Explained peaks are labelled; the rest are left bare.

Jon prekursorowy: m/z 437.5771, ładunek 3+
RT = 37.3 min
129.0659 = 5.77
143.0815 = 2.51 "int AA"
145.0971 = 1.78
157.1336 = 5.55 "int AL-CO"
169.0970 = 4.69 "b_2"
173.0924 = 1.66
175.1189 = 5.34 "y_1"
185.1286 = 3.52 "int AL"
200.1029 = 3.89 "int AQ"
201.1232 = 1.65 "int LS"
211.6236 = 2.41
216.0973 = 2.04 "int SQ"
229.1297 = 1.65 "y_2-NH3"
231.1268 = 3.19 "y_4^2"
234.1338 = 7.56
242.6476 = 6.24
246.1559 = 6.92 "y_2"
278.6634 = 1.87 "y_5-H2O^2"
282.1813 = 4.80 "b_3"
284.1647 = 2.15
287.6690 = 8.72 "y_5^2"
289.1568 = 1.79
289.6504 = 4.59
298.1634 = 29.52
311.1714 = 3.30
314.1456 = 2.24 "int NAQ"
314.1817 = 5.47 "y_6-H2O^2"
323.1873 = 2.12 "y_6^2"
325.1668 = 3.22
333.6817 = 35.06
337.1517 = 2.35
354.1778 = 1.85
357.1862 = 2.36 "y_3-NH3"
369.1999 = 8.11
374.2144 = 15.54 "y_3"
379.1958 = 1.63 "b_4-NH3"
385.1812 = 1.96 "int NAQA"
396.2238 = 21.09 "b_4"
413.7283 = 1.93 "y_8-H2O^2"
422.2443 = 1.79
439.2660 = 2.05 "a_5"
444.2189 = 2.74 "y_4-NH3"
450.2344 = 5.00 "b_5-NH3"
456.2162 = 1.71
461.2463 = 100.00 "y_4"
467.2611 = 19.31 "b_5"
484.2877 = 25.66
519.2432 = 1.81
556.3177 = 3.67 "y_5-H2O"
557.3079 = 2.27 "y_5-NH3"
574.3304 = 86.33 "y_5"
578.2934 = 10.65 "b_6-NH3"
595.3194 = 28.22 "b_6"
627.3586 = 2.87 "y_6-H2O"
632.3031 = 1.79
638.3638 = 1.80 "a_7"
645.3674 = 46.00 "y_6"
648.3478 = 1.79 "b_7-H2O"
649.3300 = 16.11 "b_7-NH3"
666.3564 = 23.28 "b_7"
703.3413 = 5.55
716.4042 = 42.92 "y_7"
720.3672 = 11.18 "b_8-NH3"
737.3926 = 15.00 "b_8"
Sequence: PALNAQAALSQAR
Assignment confidence: 0.99
Chemical formula: C55H95N19O18 | Calculated monoisotopic mass: 1309.7102 Da | Precursor mass error: -0.6 ppm | Intensity explained: 77% | Bond coverage: 11 of 12 | Protein's organism: Homo sapiens | Order taken from the database: P1-A2

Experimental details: The analysed material came from Homo sapiens. Precursors were fragmented using HCD.